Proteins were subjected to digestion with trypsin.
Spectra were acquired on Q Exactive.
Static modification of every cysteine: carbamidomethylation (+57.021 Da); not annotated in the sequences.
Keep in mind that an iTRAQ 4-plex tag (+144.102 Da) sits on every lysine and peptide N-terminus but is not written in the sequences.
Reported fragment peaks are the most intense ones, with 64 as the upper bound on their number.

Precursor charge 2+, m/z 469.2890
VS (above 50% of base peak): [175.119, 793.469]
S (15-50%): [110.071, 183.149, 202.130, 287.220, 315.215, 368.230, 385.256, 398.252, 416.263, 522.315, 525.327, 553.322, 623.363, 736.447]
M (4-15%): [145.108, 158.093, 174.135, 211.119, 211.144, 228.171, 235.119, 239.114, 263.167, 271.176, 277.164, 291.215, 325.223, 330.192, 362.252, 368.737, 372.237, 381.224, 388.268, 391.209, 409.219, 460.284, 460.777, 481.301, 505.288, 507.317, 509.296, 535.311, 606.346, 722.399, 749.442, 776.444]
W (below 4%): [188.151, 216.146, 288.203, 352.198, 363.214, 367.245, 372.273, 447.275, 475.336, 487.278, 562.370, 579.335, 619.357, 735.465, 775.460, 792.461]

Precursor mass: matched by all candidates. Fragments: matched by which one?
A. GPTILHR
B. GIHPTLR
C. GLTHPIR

(C)

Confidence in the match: firm, 99%
Annotation:
| m/z | ion |
|---|---|
| 110.071 | immonium H |
| 145.108 | cleaved tag |
| 158.093 | y1-17 |
| 174.135 | a1 |
| 175.119 | y1 |
| 183.149 | internal PI-28 |
| 202.130 | b1 |
| 211.119 | internal TH-28 |
| 211.144 | internal PI |
| 235.119 | internal HP |
| 239.114 | internal TH |
| 271.176 | y2-17 |
| 277.164 | b4(2+) |
| 287.220 | a2 |
| 288.203 | y2 |
| 315.215 | b2 |
| 352.198 | internal LTH |
| 367.245 | y3-18 |
| 368.230 | y3-17 |
| 385.256 | y3 |
| 388.268 | a3 |
| 398.252 | b3-18 |
| 416.263 | b3 |
| 460.284 | prec-18(2+) |
| 460.777 | prec-17(2+) |
| 505.288 | y4-17 |
| 522.315 | y4 |
| 525.327 | a4 |
| 535.311 | b4-18 |
| 553.322 | b4 |
| 623.363 | y5 |
| 736.447 | y6 |